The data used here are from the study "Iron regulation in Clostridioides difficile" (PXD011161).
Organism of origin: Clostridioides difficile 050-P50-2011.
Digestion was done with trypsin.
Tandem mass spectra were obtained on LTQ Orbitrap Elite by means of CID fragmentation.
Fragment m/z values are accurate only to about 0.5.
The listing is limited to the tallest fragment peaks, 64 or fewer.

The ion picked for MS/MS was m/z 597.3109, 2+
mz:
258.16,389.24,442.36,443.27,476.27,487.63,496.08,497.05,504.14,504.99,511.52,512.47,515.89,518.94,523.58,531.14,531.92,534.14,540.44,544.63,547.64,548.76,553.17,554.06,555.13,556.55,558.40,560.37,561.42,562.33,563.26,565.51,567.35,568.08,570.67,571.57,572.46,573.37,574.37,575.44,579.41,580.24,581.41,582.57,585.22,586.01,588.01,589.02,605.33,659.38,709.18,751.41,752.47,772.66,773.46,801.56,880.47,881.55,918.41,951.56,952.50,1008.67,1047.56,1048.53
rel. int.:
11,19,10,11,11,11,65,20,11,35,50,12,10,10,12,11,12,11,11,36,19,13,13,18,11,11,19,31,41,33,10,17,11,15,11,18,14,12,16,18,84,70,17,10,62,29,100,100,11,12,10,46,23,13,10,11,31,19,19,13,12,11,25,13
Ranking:
* ANQEFSKIEK	0.99
Modified residues: none
Calculated mass: 1192.6088 Da
Mass error: -1.3 ppm
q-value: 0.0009
Measured neutral mass: 1192.607 Da
Order not shown by the fragments: A1-N2, F5-K7
Fragment ions:
258.16	y2-H2O
389.24	y3
443.27	b4
504.99	y8^2
588.01	p-H2O^2
751.41	y6
752.47	y6 iso1
880.47	y7
881.55	y7 iso1
918.41	b8
1008.67	y8
1047.56	b9
1048.53	b9 iso1